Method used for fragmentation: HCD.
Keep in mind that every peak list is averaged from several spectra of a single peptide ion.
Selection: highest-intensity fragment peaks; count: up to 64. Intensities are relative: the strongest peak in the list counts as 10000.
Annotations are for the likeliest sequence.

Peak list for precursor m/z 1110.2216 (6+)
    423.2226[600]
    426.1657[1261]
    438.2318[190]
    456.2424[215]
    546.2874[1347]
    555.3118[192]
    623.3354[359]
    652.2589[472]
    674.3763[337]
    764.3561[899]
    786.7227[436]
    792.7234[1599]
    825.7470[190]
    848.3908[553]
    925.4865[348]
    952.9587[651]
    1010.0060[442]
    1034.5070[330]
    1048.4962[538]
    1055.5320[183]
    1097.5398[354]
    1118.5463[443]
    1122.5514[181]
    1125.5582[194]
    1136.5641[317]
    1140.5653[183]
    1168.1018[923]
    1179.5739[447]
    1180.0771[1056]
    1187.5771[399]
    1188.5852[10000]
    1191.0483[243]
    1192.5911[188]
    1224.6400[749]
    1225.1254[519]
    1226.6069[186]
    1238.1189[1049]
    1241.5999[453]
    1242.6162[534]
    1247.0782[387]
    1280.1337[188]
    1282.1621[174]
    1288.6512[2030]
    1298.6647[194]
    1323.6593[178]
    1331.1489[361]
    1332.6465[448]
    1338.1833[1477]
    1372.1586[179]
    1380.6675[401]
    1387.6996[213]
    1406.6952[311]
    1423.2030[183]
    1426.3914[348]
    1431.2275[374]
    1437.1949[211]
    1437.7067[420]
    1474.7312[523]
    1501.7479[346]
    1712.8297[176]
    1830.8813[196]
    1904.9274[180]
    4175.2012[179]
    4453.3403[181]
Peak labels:
423.2226,int PEPV
426.1657,b3
546.2874,y5
623.3354,int PEPVTV
652.2589,b5
674.3763,y6
792.7234,y22(3+)
825.7470,y23(3+)
848.3908,b7
925.4865,y8
952.9587,y17(2+)
1048.4962,b9
1179.5739,y22-H2O(2+)
1180.0771,y22-NH3(2+)
1188.5852,y22(2+)
1238.1189,y23(2+)
1241.5999,y11
1242.6162,y11 iso1
1247.0782,b23(2+)
1280.1337,y24-NH3(2+)
1288.6512,y24(2+)
1331.1489,b25(2+)
1332.6465,y38(3+)
1338.1833,y25(2+)
1372.1586,b26-NH3(2+)
1380.6675,b26(2+)
1387.6996,y26(2+)
1431.2275,y27(2+)
1437.1949,b27(2+)
1437.7067,y41(3+)
1474.7312,y28(2+)
1712.8297,y32(2+)
1830.8813,y16-NH3
1904.9274,y17
Sequence: DYFPEPVTVSWNSGALTSGVHTFPAVLQSSGLYSLSSVVTVPSSSLGTQTYICNVNHKPSNTK
Match probability: 90%
PTMs: none | Chemical formula: C297H456N76O96S | Explained intensity: 75% | Residues whose order the peaks leave open: D1-F3, P4-E5, P6-V7, T8-V9, S10-T22, P24-A25, Q28-G31, L32-L35, P42-L46, G47-I52, C53-V55, N56-H57, P59-K63